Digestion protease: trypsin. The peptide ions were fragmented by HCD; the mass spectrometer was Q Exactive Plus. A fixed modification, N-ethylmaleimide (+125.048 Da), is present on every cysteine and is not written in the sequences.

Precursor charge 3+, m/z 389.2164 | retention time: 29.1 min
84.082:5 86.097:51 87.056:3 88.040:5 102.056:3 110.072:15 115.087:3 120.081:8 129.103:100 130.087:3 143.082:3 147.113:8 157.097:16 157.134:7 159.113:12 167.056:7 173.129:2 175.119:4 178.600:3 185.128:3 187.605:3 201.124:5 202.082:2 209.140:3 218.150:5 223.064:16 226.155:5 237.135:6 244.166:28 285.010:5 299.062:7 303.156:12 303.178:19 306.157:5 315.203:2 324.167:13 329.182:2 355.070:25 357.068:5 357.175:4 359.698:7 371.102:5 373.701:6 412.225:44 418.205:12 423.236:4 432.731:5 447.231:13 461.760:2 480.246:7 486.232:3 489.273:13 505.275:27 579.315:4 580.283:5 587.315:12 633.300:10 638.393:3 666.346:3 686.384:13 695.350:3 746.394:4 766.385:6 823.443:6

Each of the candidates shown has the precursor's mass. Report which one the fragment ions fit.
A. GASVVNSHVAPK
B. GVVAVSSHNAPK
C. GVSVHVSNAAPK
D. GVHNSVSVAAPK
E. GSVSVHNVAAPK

Answer: C
Matched b and y ions: 3 for A, 5 for B, 10 for C, 5 for D and 4 for E.

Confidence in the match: secure
Fragment annotation: 84.082 [K-NH3 immonium], 87.056 [N immonium], 110.072 [H immonium], 115.087 [internal AA-CO], 129.103 [a2], 130.087 [y1-NH3], 143.082 [internal AA], 147.113 [y1], 157.097 [b2], 202.082 [internal SN], 209.140 [internal VH-CO], 226.155 [y2-H2O], 237.135 [internal VH], 244.166 [y2], 306.157 [internal SVH-H2O], 315.203 [y3], 324.167 [internal SVH], 412.225 [y8²⁺], 423.236 [internal VSVH], 461.760 [y9²⁺], 505.275 [y10²⁺], 587.315 [y6], 686.384 [y7], 823.443 [y8]